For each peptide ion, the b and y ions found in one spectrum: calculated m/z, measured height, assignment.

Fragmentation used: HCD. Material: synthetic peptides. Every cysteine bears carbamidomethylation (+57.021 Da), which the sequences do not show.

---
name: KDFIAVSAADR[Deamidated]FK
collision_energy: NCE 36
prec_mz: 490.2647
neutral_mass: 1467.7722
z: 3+
mz: [147.113, 244.129, 288.163, 294.181, 391.198, 451.266, 504.282, 566.293, 575.319, 637.330, 674.387, 708.367, 761.419, 795.400, 832.456]
intensity: [15.0, 35.0, 1.0, 72.0, 17.0, 12.0, 35.0, 26.0, 100.0, 49.0, 24.0, 16.0, 5.0, 26.0, 3.0]
label: ["y1", "b2", "b5 2+", "y2", "b3", "y3", "b4", "y4", "b5", "y5", "b6", "y6", "b7", "y7", "b8"]

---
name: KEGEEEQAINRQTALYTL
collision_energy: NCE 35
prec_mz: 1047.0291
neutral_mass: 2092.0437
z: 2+
mz: [132.102, 233.150, 258.145, 315.166, 396.213, 444.209, 573.251, 642.813, 702.294, 706.842, 757.366, 792.884, 825.428, 830.353, 849.426, 901.390, 930.958, 965.541, 981.482, 1014.474, 1079.584, 1128.517, 1192.668, 1263.706, 1284.618, 1391.764]
intensity: [12.5, 79.1, 39.6, 16.7, 10.4, 25.0, 29.2, 16.7, 29.2, 18.8, 45.8, 100.0, 2.1, 18.8, 66.7, 25.0, 31.3, 18.8, 10.4, 20.8, 54.2, 8.3, 29.2, 41.7, 8.3, 16.7]
label: ["y1", "y2", "b2", "b3", "y3", "b4", "b5", "b11 2+", "b6", "b12 2+", "b13 2+", "b14 2+", "y14 2+", "b7", "b15 2+", "b8", "b16 2+", "y8", "b17 2+", "b9", "y9", "b10", "y10", "y11", "b11", "y12"]

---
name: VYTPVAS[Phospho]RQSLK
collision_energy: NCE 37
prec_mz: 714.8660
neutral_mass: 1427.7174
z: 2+
mz: [147.113, 260.197, 263.139, 364.187, 475.287, 533.276, 798.387, 869.424, 1065.545, 1166.593]
intensity: [30.0, 11.0, 100.0, 20.0, 7.0, 10.0, 7.0, 10.0, 22.0, 6.0]
label: ["y1", "y2", "b2", "b3", "y4", "y9 2+", "y6", "y7", "y9", "y10"]